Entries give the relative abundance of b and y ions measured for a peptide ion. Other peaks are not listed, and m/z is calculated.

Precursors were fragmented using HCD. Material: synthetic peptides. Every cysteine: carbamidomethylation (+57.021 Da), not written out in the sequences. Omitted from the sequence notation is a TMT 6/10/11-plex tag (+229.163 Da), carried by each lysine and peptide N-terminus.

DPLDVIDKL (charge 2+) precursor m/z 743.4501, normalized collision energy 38
345.197 → 1.00 (b1)
442.250 → 0.04 (b2)
489.360 → 0.52 (y2)
555.334 → 0.07 (b3)
571.355 → 0.02 (y8++)
604.387 → 0.15 (y3)
670.361 → 0.43 (b4)
677.903 → 0.09 (b8++)
717.471 → 0.13 (y4)
769.429 → 0.12 (b5)
816.539 → 0.23 (y5)
882.513 → 0.07 (b6)
931.566 → 0.08 (y6)
997.540 → 0.19 (b7)
1044.650 → 0.03 (y7)
1141.703 → 0.35 (y8)

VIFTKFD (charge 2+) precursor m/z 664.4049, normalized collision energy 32
329.239 → 1.00 (b1)
442.323 → 0.52 (b2)
524.352 → 0.47 (b5++)
589.391 → 0.16 (b3)
597.886 → 0.65 (b6++)
638.371 → 0.18 (y3)
690.439 → 0.12 (b4)
739.419 → 0.24 (y4)
886.487 → 0.56 (y5)
999.571 → 0.76 (y6)

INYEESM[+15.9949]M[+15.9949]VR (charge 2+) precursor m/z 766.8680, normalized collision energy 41
175.119 → 1.00 (y1)
274.187 → 0.29 (y2)
343.254 → 0.55 (b1)
421.223 → 0.02 (y3)
457.297 → 0.62 (b2)
620.361 → 0.45 (b3)
749.403 → 0.77 (b4)
878.446 → 0.55 (b5)
965.478 → 0.45 (b6)

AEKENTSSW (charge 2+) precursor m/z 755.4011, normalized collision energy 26
205.097 → 0.04 (y1)
292.129 → 0.06 (y2)
301.207 → 0.07 (b1)
379.161 → 0.02 (y3)
430.250 → 0.12 (b2)
458.779 → 0.19 (b4++)
480.209 → 0.01 (y4)
515.800 → 0.17 (b5++)
566.324 → 0.32 (b6++)
594.252 → 0.01 (y5)
609.840 → 0.61 (b7++)
653.356 → 1.00 (b8++)
787.508 → 0.03 (b3)
916.550 → 0.03 (b4)
1030.593 → 0.03 (b5)
1080.552 → 0.11 (y7)
1131.641 → 0.03 (b6)
1209.595 → 0.08 (y8)
1218.673 → 0.03 (b7)
1305.705 → 0.02 (b8)

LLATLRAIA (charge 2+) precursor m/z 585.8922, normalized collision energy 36
203.139 → 0.14 (y2)
343.254 → 0.82 (b1)
430.277 → 0.05 (y4)
449.308 → 1.00 (b6++)
456.338 → 0.41 (b2)
484.826 → 0.46 (b7++)
527.375 → 0.96 (b3)
541.368 → 0.44 (b8++)
543.361 → 0.07 (y5)
628.423 → 0.65 (b4)
644.409 → 0.17 (y6)
715.446 → 0.42 (y7)
741.507 → 0.22 (b5)
828.530 → 0.77 (y8)

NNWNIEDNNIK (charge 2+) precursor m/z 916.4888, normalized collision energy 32
344.213 → 0.45 (b1)
376.276 → 1.00 (y1)
458.256 → 0.53 (b2)
489.360 → 0.28 (y2)
603.403 → 0.19 (y3)
644.335 → 0.38 (b3)
717.446 → 0.92 (y4)
758.378 → 0.64 (b4)
832.473 → 0.38 (y5)
871.462 → 0.40 (b5)
961.515 → 0.49 (y6)
1000.505 → 0.29 (b6)
1074.599 → 0.23 (y7)
1115.532 → 0.66 (b7)
1188.642 → 0.32 (y8)
1229.575 → 0.14 (b8)
1343.618 → 0.30 (b9)
1374.721 → 0.16 (y9)
1456.702 → 0.18 (b10)
1488.764 → 0.11 (y10)

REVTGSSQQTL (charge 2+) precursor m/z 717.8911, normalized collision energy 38
132.102 → 0.18 (y1)
233.150 → 0.33 (y2)
361.208 → 0.04 (y3)
386.271 → 0.09 (b1)
386.729 → 0.03 (b5++)
430.245 → 0.07 (b6++)
473.761 → 0.15 (b7++)
515.314 → 0.10 (b2)
537.791 → 0.63 (b8++)
601.820 → 1.00 (b9++)
614.382 → 0.07 (b3)
652.344 → 0.24 (b10++)
715.430 → 0.05 (b4)
772.451 → 0.04 (b5)
859.484 → 0.08 (b6)
946.516 → 0.16 (b7)
1049.511 → 0.01 (y10)
1074.574 → 0.33 (b8)
1202.633 → 0.08 (b9)

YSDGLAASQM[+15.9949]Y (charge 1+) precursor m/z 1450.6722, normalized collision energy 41
182.081 → 0.01 (y1)
329.117 → 0.03 (y2)
393.234 → 0.28 (b1)
480.266 → 0.14 (b2)
595.292 → 1.00 (b3)
652.314 → 0.79 (b4)
765.398 → 0.53 (b5)
836.435 → 0.38 (b6)
907.472 → 0.14 (b7)
994.504 → 0.07 (b8)

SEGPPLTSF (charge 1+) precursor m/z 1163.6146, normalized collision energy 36
317.202 → 0.36 (b1)
446.245 → 0.82 (b2)
503.266 → 1.00 (b3)
564.303 → 0.10 (y5)
600.319 → 0.67 (b4)
661.356 → 0.48 (y6)
697.372 → 0.19 (b5)
810.456 → 0.40 (b6)
911.504 → 0.24 (b7)
998.536 → 0.08 (b8)